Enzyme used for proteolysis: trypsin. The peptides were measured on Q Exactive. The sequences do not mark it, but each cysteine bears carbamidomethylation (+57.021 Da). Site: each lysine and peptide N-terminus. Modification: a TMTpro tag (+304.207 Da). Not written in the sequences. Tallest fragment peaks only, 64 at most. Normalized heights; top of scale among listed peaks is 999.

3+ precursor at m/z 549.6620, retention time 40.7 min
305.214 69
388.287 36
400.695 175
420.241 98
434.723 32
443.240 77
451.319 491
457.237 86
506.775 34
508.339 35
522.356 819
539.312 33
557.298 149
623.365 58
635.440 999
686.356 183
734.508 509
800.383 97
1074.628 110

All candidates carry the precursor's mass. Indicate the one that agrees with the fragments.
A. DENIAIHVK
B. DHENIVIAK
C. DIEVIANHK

Pick B, DHENIVIAK.

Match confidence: 99%
Peak identities: 305.214: tag ion; 400.695: b4++; 420.241: b1+; 451.319: y1+; 457.237: b5++; 506.775: b6++; 522.356: y2+; 557.298: b2+; 635.440: y3+; 734.508: y4+; 800.383: b4+